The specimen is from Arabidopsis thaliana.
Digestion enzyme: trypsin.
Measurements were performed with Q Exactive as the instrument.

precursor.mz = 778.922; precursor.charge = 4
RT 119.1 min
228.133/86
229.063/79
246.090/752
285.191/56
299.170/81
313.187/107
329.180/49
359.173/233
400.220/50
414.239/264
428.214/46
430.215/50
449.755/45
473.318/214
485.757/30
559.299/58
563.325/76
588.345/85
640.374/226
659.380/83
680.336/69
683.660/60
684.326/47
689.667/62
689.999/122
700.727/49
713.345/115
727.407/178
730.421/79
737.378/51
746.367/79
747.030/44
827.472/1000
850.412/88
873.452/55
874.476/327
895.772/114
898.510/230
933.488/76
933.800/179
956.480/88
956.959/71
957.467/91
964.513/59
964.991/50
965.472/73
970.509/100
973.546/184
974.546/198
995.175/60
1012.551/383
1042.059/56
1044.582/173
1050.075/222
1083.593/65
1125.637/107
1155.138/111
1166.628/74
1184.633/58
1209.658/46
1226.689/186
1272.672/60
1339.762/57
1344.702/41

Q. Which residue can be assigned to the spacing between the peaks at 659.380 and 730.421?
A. Taking the difference yields 71.041, in agreement with alanine (A), residue mass 71.037.

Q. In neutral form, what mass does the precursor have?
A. Evaluating 4 × (m/z − 1.00728) gives 3111.659 Da.

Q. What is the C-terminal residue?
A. Arginine [R].

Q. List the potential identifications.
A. MNIASSSLPIPHNPTNVITLNAPAAN(+0.98)GIKR
Chance of being right: 0.98
Could also be: none

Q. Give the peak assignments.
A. 827.472 [y8] | 246.090 [b2] | 1012.551 [y10] | 414.239 [y8^2] | 359.173 [b3] | 898.510 [y9] | 1050.075 [y20^2] | 473.318 [y4] | 1226.689 [y12] | 1155.138 [y22^2] | 1125.637 [y11] | 228.133 [internal-NI] | 588.345 [y5] | 659.380 [y6] | 299.170 [internal-NIA] | 229.063 [b2-NH3] | 730.421 [y7] | 563.325 [y11^2] | 559.299 [internal-PIPHN] | 1339.762 [y13] | 1042.059 [b20-H2O^2] | 400.220 [internal-TLNA] | 430.215 [b4] | 329.180 [internal-TLN] | 1209.658 [y12-NH3] | 449.755 [y9^2]

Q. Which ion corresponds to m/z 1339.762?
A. The signal at m/z 1339.762 is annotated y13: the last 13 residues (ITLNAPAANGIKR), charge 1+.

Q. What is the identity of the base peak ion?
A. At m/z 827.472 the ion is y8, which denotes the last 8 residues (PAANGIKR), charge 1+.